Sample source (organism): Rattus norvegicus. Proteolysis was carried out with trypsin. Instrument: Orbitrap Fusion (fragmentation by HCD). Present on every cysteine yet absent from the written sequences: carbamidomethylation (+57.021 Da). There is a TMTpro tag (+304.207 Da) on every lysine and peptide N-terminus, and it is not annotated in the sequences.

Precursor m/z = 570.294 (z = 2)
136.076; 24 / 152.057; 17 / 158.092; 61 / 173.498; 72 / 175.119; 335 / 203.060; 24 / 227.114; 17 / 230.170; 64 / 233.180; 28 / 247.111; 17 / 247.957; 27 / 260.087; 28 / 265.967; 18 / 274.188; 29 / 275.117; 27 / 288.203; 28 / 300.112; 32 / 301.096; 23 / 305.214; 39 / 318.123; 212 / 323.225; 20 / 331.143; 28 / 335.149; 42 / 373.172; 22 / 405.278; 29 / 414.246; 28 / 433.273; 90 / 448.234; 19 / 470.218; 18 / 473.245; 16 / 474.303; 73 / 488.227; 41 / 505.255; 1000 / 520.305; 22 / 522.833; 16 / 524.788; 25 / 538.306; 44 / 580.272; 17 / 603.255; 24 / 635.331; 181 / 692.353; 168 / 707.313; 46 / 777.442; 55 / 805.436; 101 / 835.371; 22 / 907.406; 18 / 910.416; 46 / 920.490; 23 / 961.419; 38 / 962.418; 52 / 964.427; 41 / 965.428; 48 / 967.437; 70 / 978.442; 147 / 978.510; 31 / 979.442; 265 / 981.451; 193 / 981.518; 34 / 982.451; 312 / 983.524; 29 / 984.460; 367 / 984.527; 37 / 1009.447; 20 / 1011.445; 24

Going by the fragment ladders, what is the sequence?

The 2+ precursor ion, m/z 570.294, has neutral mass 1138.573 Da.

From a start of water plus a proton (19.018), the y ions read from the C-terminal end:
y1 175.119: +156.101 = R
y2 335.149: +160.030 = C(+57.02)
y3 448.234: +113.085 = L/I
y4 505.255: +57.021 = G
y6 707.313: +202.058 = perhaps A + M, or D + S (order unknown)
MH+ - last y ion: 432.27 = Q with the terminal +304.21

b series from the N-terminal end, starting value H+ (1.007):
b1 433.273: +432.266 = Q with the terminal +304.21
b2 520.305: +87.032 = S
b3 635.331: +115.026 = D
b4 692.353: +57.022 = G
b5 805.436: +113.083 = L/I
Going from the last b ion to the whole peptide (MH+ minus water): 316.13 = perhaps C(+57.02) + R (order unknown)

QSDGLCR, calculated mass 1138.573 Da, is the peptide that was matched. The ladders do not distinguish L from I.

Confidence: confident
Peak annotations:
m/z 158.092: y1-NH3
m/z 175.119: y1
m/z 260.087: SDG internal
m/z 305.214: tag ion
m/z 318.123: y2-NH3
m/z 331.143: GLC internal
m/z 335.149: y2
m/z 373.172: SDGL internal
m/z 405.278: a1
m/z 433.273: b1
m/z 448.234: y3
m/z 488.227: y4-NH3
m/z 505.255: y4
m/z 520.305: b2
m/z 603.255: y5-NH3
m/z 635.331: b3
m/z 692.353: b4
m/z 707.313: y6
m/z 777.442: a5
m/z 805.436: b5